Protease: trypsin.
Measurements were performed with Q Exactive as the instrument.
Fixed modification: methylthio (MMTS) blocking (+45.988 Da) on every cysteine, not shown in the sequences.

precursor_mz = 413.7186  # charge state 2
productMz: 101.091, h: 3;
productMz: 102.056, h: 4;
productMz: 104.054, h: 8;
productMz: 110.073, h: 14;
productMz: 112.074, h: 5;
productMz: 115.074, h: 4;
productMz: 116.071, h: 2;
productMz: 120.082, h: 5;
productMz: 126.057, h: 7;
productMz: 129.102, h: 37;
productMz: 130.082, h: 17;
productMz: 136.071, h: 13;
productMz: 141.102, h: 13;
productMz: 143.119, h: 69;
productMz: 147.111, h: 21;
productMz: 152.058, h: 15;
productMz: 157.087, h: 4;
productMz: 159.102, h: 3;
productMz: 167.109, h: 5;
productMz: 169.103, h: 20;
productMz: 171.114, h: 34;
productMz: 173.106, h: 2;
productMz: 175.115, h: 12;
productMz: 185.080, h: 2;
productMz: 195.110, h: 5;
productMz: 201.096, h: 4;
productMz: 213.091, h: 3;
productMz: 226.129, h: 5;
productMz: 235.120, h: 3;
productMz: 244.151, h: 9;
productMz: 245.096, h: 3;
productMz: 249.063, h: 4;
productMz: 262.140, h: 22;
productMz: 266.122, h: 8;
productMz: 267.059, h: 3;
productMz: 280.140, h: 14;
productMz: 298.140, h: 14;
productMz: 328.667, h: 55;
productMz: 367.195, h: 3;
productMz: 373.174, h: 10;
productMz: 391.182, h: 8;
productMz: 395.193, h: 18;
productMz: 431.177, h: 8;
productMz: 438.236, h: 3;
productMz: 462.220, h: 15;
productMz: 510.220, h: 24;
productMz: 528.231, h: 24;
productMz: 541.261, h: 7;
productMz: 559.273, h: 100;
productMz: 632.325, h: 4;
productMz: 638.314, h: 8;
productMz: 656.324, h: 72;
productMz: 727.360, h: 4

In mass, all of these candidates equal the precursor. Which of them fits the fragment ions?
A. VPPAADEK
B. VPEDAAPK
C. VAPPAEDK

Selected: C, VAPPAEDK. Matches among the b and y ions: 4 for A, 2 for B and 10 for C.

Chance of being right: 99%
Peaks accounted for:
ion	m/z
y(1)	147.111
y(2)	262.140
y(3)	391.182
y(4)	462.220
y(5)	559.273
y(5)(2+)	280.140
y(6)	656.324
y(6)(2+)	328.667
y(7)	727.360
b(2)	171.114
y(1)-18	129.102
y(3)-18	373.174
y(5)-18	541.261
y(6)-18	638.314
a(2)	143.119
internal-PAE	298.140
internal-PPAE	395.193
internal-PPAED	510.220
E immonium	102.056